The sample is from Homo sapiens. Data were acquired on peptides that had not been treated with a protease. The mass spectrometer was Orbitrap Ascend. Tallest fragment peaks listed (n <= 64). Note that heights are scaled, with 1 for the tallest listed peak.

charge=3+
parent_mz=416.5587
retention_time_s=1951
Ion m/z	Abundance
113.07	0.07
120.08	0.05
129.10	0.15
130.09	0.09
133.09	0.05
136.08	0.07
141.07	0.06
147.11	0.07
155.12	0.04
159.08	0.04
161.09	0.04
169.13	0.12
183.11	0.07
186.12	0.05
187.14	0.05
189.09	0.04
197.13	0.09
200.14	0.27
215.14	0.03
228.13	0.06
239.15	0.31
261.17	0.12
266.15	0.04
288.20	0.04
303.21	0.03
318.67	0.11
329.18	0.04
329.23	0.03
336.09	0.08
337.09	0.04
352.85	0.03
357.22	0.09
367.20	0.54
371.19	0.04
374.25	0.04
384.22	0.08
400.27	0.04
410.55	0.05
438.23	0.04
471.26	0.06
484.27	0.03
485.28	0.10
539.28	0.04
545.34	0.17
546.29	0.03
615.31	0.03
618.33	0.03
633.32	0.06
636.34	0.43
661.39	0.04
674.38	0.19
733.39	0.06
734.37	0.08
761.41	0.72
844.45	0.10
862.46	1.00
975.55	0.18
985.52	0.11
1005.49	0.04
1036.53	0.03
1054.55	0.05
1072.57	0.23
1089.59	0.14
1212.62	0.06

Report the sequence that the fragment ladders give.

The uncharged mass of the precursor at m/z 416.5587 (3+) is 1246.654 Da.

y series | from C-terminus | start H2O + H+ (19.018):
y1 147.11: +128.09 = K
y2 303.21: +156.10 = R
y4 545.34: +242.13 = a gap that may be E + L/I, or K + N (this step gives no order)
y5 674.38: +129.04 = E
y6 761.41: +87.03 = S
y7 862.46: +101.05 = T
y8 975.55: +113.09 = L/I
y9 1089.59: +114.04 = N
How far from the last y ion to MH+? 158.07 = a gap that may be A + S, or G + T (this step gives no order)

What the steps support is [158.07 Da]NLTSE[242.13 Da]RK; they leave the rest open. Any L could be I.

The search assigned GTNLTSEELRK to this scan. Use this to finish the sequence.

158.07 Da is GT, whose residues add up to 158.069.
242.13 Da is EL, whose residues add up to 242.127.
Total: 1246.652 Da calculated, 1246.654 Da from the precursor.

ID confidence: near certain
Annotated peaks:
- y7, 862.46
- y6, 761.41
- y3-NH3++, 200.14
- y9-NH3, 1072.57
- y5, 674.38
- y8, 975.55
- y4, 545.34
- y1-H2O, 129.10
- y9, 1089.59
- y7-H2O, 844.45
- internal-LT-H2O, 197.13
- y1-NH3, 130.09
- y1, 147.11
- b2-H2O, 141.07
- internal-NL, 228.13
- precursor-H2O+++, 410.55
- internal-LT-CO, 187.14
- b2, 159.08
- y5-NH3++, 329.18
- internal-TS-CO, 161.09
- internal-TS, 189.09
- internal-LT, 215.14
- y2, 303.21